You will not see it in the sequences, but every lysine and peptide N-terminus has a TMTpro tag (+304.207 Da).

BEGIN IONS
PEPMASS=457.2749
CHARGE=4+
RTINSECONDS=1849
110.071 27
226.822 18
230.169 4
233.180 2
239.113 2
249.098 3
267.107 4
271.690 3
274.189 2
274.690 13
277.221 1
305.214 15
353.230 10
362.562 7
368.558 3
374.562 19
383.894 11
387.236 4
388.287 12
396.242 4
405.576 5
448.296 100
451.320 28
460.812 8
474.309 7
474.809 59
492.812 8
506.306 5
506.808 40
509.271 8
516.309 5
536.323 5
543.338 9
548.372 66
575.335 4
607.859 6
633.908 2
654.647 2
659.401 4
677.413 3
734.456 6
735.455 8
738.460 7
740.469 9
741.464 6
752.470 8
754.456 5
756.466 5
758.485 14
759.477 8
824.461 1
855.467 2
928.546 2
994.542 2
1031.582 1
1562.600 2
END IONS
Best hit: M[+15.9949]GAKHEPK (confident)
Monoisotopic mass: 1825.0702 Da
Explained intensity: 36%
Backbone bonds with an ion: 5 of 7
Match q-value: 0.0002
From protein: Small ribosomal subunit protein bS16 (rpsP, P62227)
Neutral mass: 1825.070 Da
Order not fixed by the main ion series: M1-G2, A3-K4
Identified fragments: y1 +K = 451.320, y2 +P = 548.372, y2 2+ = 274.690, y3 +E = 677.413, b2 +M[+15.9949]G = 509.271, b4 2+ +AK = 506.808, b5 2+ +H = 575.335, b5 3+ = 383.894, y3-H2O = 659.401, b3-CH4SO = 516.309, immonium H = 110.071, intact tag = 305.214

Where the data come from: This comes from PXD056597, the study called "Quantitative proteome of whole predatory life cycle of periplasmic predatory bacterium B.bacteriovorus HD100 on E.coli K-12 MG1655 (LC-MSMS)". Sample species: Bdellovibrio bacteriovorus HD100. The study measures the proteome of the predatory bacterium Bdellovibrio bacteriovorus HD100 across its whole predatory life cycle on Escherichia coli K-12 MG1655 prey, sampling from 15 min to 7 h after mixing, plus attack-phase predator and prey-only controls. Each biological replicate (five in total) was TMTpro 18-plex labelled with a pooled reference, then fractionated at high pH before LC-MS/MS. The sample: strain: HD100 and K-12 MG1655; material: cell pellet; genotype: wild type; medium: Ca/HEPES buffer. Proteins were subjected to digestion with trypsin. The mass spectrometer used for acquisition was Orbitrap Fusion Lumos.